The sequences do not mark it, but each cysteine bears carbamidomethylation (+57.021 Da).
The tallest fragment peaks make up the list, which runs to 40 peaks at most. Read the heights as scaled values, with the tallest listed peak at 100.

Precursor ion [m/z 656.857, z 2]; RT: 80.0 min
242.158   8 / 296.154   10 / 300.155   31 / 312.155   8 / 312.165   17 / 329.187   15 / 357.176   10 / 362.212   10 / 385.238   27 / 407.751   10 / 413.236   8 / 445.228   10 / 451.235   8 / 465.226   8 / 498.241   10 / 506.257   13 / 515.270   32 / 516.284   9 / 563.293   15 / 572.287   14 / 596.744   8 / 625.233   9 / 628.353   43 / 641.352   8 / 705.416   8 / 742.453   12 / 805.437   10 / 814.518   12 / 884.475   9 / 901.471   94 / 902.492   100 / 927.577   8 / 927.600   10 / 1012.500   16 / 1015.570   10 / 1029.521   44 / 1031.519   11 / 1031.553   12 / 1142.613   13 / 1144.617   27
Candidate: GILQCLLWGPR
Est. probability: 99%
Also possible: none close
Mods: only the fixed ones
Intensity explained: 43%
Bonds covered: 7 of 10
Protein: Inactive tyrosine-protein kinase PEAK1 (PEAK1, Q9H792)
Position in protein: 1661-1671
Taxon: Homo sapiens
Measured neutral mass: 1311.699 Da
Order not fixed by the main ion series: G1-I2, G9-R11
Peak identities:
242.158   8 "none" / 296.154   10 "none" / 300.155   31 "none" / 312.155   8 "none" / 312.165   17 "y3-NH3" / 329.187   15 "y3" / 357.176   10 "none" / 362.212   10 "none" / 385.238   27 "none" / 407.751   10 "none" / 413.236   8 "none" / 445.228   10 "none" / 451.235   8 "y7²⁺" / 465.226   8 "none" / 498.241   10 "y4-NH3" / 506.257   13 "none" / 515.270   32 "y4" / 516.284   9 "none" / 563.293   15 "y9-NH3²⁺" / 572.287   14 "b5" / 596.744   8 "none" / 625.233   9 "none" / 628.353   43 "y5" / 641.352   8 "none" / 705.416   8 "none" / 742.453   12 "none" / 805.437   10 "none" / 814.518   12 "none" / 884.475   9 "none" / 901.471   94 "y7" / 902.492   100 "none" / 927.577   8 "none" / 927.600   10 "none" / 1012.500   16 "y8-NH3" / 1015.570   10 "none" / 1029.521   44 "y8" / 1031.519   11 "none" / 1031.553   12 "none" / 1142.613   13 "y9" / 1144.617   27 "none"

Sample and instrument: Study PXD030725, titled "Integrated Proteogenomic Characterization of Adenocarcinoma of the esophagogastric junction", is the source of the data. Taxonomy: Homo sapiens. Sample details: material: esophagogastric junction tissue. Enzyme: trypsin. The data come from autoflex.